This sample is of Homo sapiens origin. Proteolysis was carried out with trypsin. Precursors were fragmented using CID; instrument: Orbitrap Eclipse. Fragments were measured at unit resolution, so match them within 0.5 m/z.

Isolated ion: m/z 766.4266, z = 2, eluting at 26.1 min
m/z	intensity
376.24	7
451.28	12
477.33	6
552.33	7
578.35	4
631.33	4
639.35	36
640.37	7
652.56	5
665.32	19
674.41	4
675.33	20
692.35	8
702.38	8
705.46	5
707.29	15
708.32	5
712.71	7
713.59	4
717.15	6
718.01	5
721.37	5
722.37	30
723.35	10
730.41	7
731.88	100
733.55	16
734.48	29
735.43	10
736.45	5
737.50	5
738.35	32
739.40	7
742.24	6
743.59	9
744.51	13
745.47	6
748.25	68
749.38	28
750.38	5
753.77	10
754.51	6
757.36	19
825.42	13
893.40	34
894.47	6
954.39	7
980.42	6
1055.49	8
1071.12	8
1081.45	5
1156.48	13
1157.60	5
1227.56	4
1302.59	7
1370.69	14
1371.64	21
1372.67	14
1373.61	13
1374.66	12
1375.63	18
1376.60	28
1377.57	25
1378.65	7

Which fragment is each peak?
y1 451.28; y2 552.33; y3 639.35; y4 754.51; y5 825.42; y6 954.39; y7 1055.49; y8 1156.48; b1 376.24; b2 477.33; b3 578.35; b4 707.29; b6 893.40; b7 980.42; b8 1081.45; p-H2O^2+ 757.36; y3 isotope 640.37; b4 isotope 708.32; b6 isotope 894.47; y8 isotope 1157.60

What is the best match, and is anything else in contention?
* (+304.21)-ATTEADSTK(+304.21) (0.99)

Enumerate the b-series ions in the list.
b1, b2, b3, b4, b6, b7 and b8.

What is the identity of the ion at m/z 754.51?
The annotation at m/z 754.51 is y4, which stands for the last 4 residues (DSTK), charge 1+.